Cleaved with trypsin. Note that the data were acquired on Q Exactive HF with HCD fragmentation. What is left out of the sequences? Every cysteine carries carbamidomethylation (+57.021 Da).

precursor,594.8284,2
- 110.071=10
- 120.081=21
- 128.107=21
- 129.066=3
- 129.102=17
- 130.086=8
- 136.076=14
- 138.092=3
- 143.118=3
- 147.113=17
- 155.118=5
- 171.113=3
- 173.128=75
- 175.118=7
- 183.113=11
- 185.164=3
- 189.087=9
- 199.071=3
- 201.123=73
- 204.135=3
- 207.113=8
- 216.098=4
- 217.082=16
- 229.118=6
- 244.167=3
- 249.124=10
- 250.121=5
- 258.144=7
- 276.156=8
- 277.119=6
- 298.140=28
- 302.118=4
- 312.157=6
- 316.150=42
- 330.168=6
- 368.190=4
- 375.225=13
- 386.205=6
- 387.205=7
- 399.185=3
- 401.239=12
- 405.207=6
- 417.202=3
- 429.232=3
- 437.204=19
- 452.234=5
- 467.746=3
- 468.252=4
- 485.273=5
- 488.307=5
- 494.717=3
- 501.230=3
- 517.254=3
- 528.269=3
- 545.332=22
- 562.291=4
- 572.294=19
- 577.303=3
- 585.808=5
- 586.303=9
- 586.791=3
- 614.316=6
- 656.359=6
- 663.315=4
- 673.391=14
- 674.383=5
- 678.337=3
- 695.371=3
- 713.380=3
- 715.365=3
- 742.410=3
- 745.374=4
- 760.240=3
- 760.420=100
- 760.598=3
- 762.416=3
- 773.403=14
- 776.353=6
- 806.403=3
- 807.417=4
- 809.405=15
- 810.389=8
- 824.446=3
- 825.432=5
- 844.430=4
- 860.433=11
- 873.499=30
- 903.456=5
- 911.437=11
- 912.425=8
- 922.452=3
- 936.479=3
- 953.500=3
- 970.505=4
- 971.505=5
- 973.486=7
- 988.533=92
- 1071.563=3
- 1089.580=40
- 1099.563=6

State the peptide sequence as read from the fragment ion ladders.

For the precursor at m/z 594.8284 in charge state 2+, the neutral mass is 1187.642 Da.

The y-ion series, read from the C-terminus, with a start of 19.018 (water plus a proton):
y1 147.113: +128.095 = K
y2 276.156: +129.043 = E
y3 375.225: +99.069 = V
y4 488.307: +113.082 = L/I
y5 545.332: +57.025 = G
y6 673.391: +128.059 = Q
y7 760.420: +87.029 = S
y8 873.499: +113.079 = L/I
y9 988.533: +115.034 = D
y10 1089.580: +101.047 = T
Mass difference, last y ion to MH+: 99.07 = V

Starting from a proton (1.007), the b series reads from the N-terminus:
b2 201.123: +200.116 = a gap that could be L/I + S, or T + V
b3 316.150: +115.027 = D
b4 429.232: +113.082 = L/I

The assignment is VTDISQGLVEK, and calculation gives its mass as 1187.640 Da. The masses do not tell L from I, so that choice is not read from the ladders.

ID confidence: 99%
Ions assigned:
| m/z | ion |
|---|---|
| 129.102 | y(1)-H2O |
| 130.086 | y(1)-NH3 |
| 143.118 | internal GL-CO |
| 147.113 | y(1) |
| 171.113 | internal GL |
| 173.128 | a(2) |
| 183.113 | b(2)-H2O |
| 189.087 | internal TD-CO |
| 199.071 | internal TD-H2O |
| 201.123 | b(2) |
| 216.098 | internal SQ |
| 217.082 | internal TD |
| 229.118 | internal DI |
| 258.144 | y(2)-H2O |
| 276.156 | y(2) |
| 298.140 | b(3)-H2O |
| 312.157 | internal TDI-H2O |
| 316.150 | b(3) |
| 330.168 | internal TDI |
| 375.225 | y(3) |
| 386.205 | internal ISQG |
| 401.239 | a(4) |
| 417.202 | internal TDIS |
| 429.232 | b(4) |
| 488.307 | y(4) |
| 545.332 | y(5) |
| 656.359 | y(6)-NH3 |
| 673.391 | y(6) |
| 742.410 | y(7)-H2O |
| 760.420 | y(7) |
| 873.499 | y(8) |
| 971.505 | y(9)-NH3 |
| 988.533 | y(9) |
| 1071.563 | y(10)-H2O |
| 1089.580 | y(10) |